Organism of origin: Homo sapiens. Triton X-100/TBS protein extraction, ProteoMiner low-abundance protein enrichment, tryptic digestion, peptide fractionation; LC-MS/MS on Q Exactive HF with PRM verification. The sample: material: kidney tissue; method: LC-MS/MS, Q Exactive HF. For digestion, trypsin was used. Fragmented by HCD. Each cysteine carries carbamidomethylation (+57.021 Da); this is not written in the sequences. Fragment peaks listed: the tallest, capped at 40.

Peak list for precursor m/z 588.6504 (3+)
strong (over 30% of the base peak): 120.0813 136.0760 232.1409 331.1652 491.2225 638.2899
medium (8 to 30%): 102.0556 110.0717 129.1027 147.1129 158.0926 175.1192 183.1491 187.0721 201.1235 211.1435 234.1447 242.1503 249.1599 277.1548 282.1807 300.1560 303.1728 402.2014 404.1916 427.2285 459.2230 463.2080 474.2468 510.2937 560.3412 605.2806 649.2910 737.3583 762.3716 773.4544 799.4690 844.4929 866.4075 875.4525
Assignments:
mz,ion
175.1192,y1 +R
232.1409,y2 +G
404.1916,y4 +GD
491.2225,y5 +S
638.2899,y6 +F
737.3583,y7 +V
866.4075,y8 +E
277.1548,b2 +YL
799.4690,b7
158.0926,y1-NH3
249.1599,a2
183.1491,PI-CO internal
211.1435,PI internal
242.1503,LQ internal
282.1807,PIA internal
300.1560,AVE internal
510.2937,PIAVE internal
102.0556,E immonium
120.0813,F immonium
136.0760,Y immonium
Peptide: YLLQPIAVEVFSGDGR
Est. probability: 99%
PTMs: none
Elemental formula: C81H126N20O24
Bonds covered: 9 of 15
Protein match: WD repeat and FYVE domain-containing protein 3 (WDFY3, Q8IZQ1)
Organism: Homo sapiens
Observed mass: 1762.929 Da